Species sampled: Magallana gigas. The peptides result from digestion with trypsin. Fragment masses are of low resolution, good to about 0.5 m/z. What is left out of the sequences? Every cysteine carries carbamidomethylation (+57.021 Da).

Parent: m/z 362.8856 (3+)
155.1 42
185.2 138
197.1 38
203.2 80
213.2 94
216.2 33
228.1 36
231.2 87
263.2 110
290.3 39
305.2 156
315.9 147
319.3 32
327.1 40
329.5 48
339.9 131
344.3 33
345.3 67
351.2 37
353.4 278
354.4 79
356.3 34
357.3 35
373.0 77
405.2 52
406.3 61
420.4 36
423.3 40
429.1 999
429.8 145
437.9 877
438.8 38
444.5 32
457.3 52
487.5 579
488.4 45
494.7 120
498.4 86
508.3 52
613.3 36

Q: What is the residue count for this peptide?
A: 9 residues in total.

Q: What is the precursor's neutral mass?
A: From (m/z − 1.00728) × 3 we get 1085.635 Da.

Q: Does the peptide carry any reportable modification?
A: Negative.

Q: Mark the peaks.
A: 315.9 = y_5++, 437.9 = y_7++ +ED, 487.5 = y_8++ +V, 213.2 = b_2 +IV, 457.3 = b_4 +ED, 185.2 = a_2

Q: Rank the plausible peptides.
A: IVEDLELKK 0.98

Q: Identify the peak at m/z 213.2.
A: The peak at m/z 213.2 comes from b_2, that is, the first 2 residues (IV), charge 1+.